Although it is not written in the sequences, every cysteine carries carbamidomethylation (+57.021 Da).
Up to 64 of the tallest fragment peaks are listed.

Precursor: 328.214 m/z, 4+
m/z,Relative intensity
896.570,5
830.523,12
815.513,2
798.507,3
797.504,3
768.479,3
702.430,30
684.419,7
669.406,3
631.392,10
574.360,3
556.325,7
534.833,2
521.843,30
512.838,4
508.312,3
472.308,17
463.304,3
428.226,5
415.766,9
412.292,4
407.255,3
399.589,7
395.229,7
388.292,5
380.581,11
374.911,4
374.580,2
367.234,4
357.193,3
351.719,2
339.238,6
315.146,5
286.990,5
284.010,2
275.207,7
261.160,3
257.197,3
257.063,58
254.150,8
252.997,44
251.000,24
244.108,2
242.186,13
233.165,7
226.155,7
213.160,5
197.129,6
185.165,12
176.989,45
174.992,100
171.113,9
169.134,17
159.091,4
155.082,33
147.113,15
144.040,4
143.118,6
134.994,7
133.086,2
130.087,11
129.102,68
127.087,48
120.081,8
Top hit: LGPVLKAGWLKK - 0.99
PTMs: none; Elemental formula: C64H108N16O13; Theoretical neutral mass: 1308.8282 Da; Share of listed intensity explained: 36%; Protein match: Rho GTPase-activating protein 22 (ARHGAP22, Q7Z5H3); Order taken from the database: G8-W9
Interpreted peaks:
129.10 → y1-18
130.09 → y1-17
143.12 → a2
147.11 → y1
159.09 → W immonium
171.11 → b2
254.15 → internal GPV
257.20 → y2-18
275.21 → y2
315.15 → internal AGW
339.24 → a4
351.72 → y6^2
357.19 → internal GWL
367.23 → b4
380.58 → y10^3
388.29 → y3
399.59 → y11^3
407.26 → y7-17^2
412.29 → internal VLKA
415.77 → y7^2
428.23 → internal AGWL
472.31 → y8^2
521.84 → y9^2
631.39 → y5
702.43 → y6
830.52 → y7

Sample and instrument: Taxonomy: Homo sapiens. Proteolytic enzyme: trypsin. Fragmentation technique: HCD.